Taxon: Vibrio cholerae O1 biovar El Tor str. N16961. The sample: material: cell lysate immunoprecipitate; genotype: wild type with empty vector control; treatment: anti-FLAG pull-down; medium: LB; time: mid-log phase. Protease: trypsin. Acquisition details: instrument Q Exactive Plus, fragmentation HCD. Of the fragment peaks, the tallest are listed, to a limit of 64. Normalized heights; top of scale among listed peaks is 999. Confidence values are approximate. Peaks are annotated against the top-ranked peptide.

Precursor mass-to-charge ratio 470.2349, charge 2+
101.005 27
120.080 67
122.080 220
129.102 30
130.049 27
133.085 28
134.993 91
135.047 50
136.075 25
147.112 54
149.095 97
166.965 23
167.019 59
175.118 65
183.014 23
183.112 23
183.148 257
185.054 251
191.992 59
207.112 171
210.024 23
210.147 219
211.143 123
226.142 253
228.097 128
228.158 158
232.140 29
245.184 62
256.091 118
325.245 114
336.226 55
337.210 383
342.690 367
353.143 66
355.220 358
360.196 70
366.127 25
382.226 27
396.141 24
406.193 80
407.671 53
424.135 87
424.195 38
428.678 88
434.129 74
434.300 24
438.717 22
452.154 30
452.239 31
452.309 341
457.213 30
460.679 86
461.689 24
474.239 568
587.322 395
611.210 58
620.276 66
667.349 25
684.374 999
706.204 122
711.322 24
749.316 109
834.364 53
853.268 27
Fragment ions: {"y6": 684.374, "y4": 474.239, "y5": 587.322, "y6++": 342.690, "internal PL-CO": 183.148, "b2": 185.054, "a3": 228.097, "internal PL": 211.143, "b3": 256.091, "y3": 360.196, "b4": 353.143, "y1": 175.118, "y4-NH3": 457.213, "y2": 232.140, "y6-NH3": 667.349}
Call: SN(-nh3)APLNQGR [moderate]
Observed mass: 938.455 Da